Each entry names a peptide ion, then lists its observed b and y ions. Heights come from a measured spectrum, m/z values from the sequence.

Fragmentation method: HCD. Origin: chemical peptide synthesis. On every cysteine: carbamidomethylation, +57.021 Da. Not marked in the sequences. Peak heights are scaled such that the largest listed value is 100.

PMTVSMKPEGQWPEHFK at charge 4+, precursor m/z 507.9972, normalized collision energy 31
657.336	100 <y5>
329.171	36 <y5++>
147.113	29 <y1>
431.240	22 <y3>
229.101	21 <b2>
627.799	18 <y10++>
330.148	15 <b3>
560.283	15 <y4>
800.882	14 <y13++>
294.181	13 <y2>
628.292	11 <b16+++>
429.217	10 <b4>
843.415	10 <y6>
516.249	8 <b5>
529.754	8 <b10++>
422.211	8 <y6++>
567.280	7 <y14+++>
418.868	7 <y10+++>
850.417	7 <y14++>
593.783	6 <b11++>
1254.590	5 <y10>
691.846	4 <y11++>
1028.495	4 <y8>
501.243	3 <b9++>

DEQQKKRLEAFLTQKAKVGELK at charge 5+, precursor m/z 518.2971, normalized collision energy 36
551.335	100 <y10++>
687.362	94 <b11++>
260.197	90 <y2>
147.113	71 <y1>
613.828	56 <b10++>
446.261	55 <y4>
436.782	36 <y8++>
245.077	30 <b2>
545.329	28 <y5>
744.461	25 <y7>
607.877	25 <y11++>
743.904	24 <b12++>
367.892	21 <y10+++>
500.811	18 <y9++>
372.734	14 <y7++>
872.556	12 <y8>
373.135	10 <b3>
273.168	8 <y5++>
405.587	8 <y11+++>
458.577	7 <b11+++>
478.289	6 <y13+++>
513.788	6 <b8++>
409.554	6 <b10+++>
794.428	5 <b13++>
529.954	5 <b13+++>
681.716	5 <b17+++>
496.272	5 <b12+++>
457.246	5 <b7++>
521.303	4 <y14+++>
337.216	4 <y6++>
615.339	4 <b15+++>
501.194	3 <b4>
389.239	3 <y3>
681.411	3 <y12++>
385.875	3 <b9+++>
639.018	3 <b16+++>
858.457	3 <b14++>
696.428	2 <y18+++>
776.760	2 <b20+++>
454.610	2 <y12+++>
653.730	2 <y17+++>
305.167	2 <b7+++>
334.210	1 <y9+++>
291.524	1 <y8+++>
223.634	1 <y4++>

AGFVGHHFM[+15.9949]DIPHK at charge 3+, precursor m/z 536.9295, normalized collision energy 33
381.224	100 <y3>
617.793	99 <y10++>
276.134	82 <b3>
667.327	75 <y11++>
147.113	41 <y1>
520.753	37 <y8++>
129.066	34 <b2>
494.309	32 <y4>
769.372	30 <y13++>
284.172	30 <y2>
589.282	24 <y9++>
740.861	21 <y12++>
558.240	15 <b10++>
903.439	14 <y7>
1040.498	11 <y8>
756.371	10 <y6>
731.838	9 <b13++>
706.342	9 <b7>
452.223	9 <y7++>
614.782	8 <b11++>
569.283	7 <b6>
1228.557	6 <b11>
375.203	5 <b4>
432.224	3 <b5>
1115.473	3 <b10>
427.209	3 <b8++>
500.727	3 <b9++>
663.308	2 <b12++>
353.675	1 <b7++>

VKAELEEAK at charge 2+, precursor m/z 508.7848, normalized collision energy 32
789.399	100 <y7>
459.251	51 <y8++>
147.113	18 <y1>
228.171	17 <b2>
718.362	16 <y6>
218.150	14 <y2>
589.319	14 <y5>
347.193	13 <y3>
476.235	9 <y4>
917.494	7 <y8>
299.208	5 <b3>
799.420	2 <b7>
428.250	2 <b4>
870.457	2 <b8>
670.377	2 <b6>
541.334	2 <b5>

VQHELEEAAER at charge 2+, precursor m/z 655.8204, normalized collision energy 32
542.257	100 <y9++>
1083.506	50 <y9>
946.448	43 <y8>
817.405	39 <y7>
704.321	20 <y6>
365.193	19 <b3>
175.119	17 <y1>
575.278	15 <y5>
494.236	13 <b4>
228.134	9 <b2>
446.236	7 <y4>
607.320	4 <b5>
1007.479	3 <b9>
375.199	3 <y3>

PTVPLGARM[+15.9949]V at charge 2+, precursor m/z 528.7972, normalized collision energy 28
759.418	100 <y7>
199.108	25 <b2>
380.213	18 <y7++>
298.176	14 <b3>
858.487	10 <y8>
549.281	7 <y5>
429.747	7 <y8++>
959.534	6 <y9>
662.365	5 <y6>
470.258	1 <b9++>
395.229	1 <b4>
265.122	1 <y2>
492.260	1 <y4>

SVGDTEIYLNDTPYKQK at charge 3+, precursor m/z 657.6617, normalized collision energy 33
187.108	100 <b2>
663.382	69 <y5>
1269.647	57 <y10>
993.500	51 <y8>
892.939	48 <y15++>
1106.584	45 <y9>
764.430	34 <y6>
403.266	21 <y3>
879.457	20 <y7>
275.171	19 <y2>
635.327	17 <y10++>
147.113	17 <y1>
691.869	16 <y11++>
1382.731	15 <y11>
244.129	11 <b3>
806.914	11 <y13++>
756.391	9 <y12++>
553.796	8 <y9++>
566.330	6 <y4>
864.428	5 <y14++>
332.195	5 <y5++>
359.156	4 <b4>
497.254	4 <y8++>
978.478	4 <b9>
1511.774	4 <y12>
702.330	3 <b7>
589.246	3 <b6>
382.719	3 <y6++>

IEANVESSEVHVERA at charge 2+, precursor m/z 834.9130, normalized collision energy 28
1142.544	100 <y10>
713.850	82 <y13++>
1013.501	58 <y9>
611.326	49 <y5>
243.134	36 <b2>
474.267	29 <y4>
1241.612	27 <y11>
428.214	27 <b4>
375.199	25 <y3>
678.331	22 <y12++>
527.282	21 <b5>
926.469	21 <y8>
778.371	20 <y14++>
710.394	18 <y6>
314.171	16 <b3>
790.389	15 <b14++>
1426.692	15 <y13>
1355.655	12 <y12>
839.437	12 <y7>
1294.627	11 <b12>
246.156	8 <y2>

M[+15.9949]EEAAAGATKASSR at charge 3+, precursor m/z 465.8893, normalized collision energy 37
420.220	100 <y4>
777.421	82 <y8>
424.733	46 <y9++>
649.363	44 <y6>
389.214	42 <y8++>
848.458	38 <y9>
548.315	33 <y5>
460.251	32 <y10++>
349.183	32 <y3>
175.119	29 <y1>
495.770	23 <y11++>
325.185	19 <y6++>
277.085	18 <b2>
720.400	16 <y7>
919.496	14 <y10>
274.661	13 <y5++>

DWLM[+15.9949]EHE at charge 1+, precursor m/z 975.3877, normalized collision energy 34
285.119	100 <y2>
302.114	49 <b2>
415.198	25 <b3>
414.162	24 <y3>
561.197	17 <y4>
562.233	10 <b4>
674.281	8 <y5>
828.334	5 <b6>
860.361	4 <y6>
691.276	3 <b5>
148.060	1 <y1>